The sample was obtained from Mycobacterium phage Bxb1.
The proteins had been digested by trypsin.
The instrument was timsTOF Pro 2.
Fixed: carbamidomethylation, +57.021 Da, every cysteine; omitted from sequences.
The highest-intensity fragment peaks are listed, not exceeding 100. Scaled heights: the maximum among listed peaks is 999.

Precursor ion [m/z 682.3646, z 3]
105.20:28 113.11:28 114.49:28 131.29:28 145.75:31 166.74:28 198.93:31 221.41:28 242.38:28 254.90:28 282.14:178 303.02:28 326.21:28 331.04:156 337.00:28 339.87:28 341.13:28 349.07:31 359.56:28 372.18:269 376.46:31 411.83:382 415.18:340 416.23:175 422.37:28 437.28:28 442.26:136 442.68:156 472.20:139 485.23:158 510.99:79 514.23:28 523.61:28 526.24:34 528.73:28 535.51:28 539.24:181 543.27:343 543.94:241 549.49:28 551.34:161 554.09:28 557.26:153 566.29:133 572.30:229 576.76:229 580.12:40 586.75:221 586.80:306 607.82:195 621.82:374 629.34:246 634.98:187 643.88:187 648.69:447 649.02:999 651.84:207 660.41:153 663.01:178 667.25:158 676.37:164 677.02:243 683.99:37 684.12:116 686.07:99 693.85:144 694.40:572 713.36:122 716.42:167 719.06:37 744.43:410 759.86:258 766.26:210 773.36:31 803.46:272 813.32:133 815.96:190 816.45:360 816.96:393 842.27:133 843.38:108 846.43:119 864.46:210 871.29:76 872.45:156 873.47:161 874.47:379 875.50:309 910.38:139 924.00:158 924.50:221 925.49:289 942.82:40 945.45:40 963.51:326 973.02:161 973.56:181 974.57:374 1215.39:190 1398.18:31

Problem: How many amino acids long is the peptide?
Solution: The peptide is 22 residues long.

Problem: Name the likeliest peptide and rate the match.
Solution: TPTDGSVTNAKVASGAGIALSK
Estimated confidence: almost certain

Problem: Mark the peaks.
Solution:
- 649.02: y21^3 iso1
- 694.40: y15^2
- 648.69: y21^3
- 621.82: b13^2
- 415.18: b4
- 963.51: y21-18^2
- 803.46: y9
- 924.50: y20^2 iso1
- 864.46: y19-18^2
- 815.96: y18^2
- 643.88: y14^2
- 973.56: y11
- 282.14: b3-18
- 716.42: y8
- 676.37: p-18^3
- 551.34: y12^2
- 873.47: y19^2
- 924.00: y20^2
- 557.26: int(PTDGSV)
- 693.85: b15^2
- 472.20: b5